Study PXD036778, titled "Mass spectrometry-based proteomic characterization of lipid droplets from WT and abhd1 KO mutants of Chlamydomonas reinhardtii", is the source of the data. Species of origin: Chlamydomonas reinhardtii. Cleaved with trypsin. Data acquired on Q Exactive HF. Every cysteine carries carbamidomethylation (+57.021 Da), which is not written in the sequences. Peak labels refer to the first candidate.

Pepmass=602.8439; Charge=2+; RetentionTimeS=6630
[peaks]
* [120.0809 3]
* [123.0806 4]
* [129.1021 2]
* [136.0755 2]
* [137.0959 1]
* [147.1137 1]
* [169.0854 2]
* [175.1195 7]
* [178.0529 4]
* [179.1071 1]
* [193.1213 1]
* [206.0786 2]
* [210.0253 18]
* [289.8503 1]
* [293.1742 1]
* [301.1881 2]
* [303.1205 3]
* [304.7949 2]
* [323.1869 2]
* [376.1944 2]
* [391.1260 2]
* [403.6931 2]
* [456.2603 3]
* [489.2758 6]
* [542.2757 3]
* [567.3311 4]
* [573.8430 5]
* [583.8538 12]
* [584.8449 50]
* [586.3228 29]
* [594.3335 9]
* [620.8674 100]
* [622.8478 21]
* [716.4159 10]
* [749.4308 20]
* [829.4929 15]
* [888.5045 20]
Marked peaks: y1 175.1195, y3 376.1944, y4 489.2758, y6 749.4308, b4 456.2603, b6 716.4159, b7 829.4929, y5-NH3++ 293.1742, y7-NH3 888.5045, precursor-NH3++ 594.3335, Imm-F 120.0809
Proposed peptide: [Formyl]-TGIRFLLSNR
Estimated probability: 35%
Precursor neutral mass: 1203.673 Da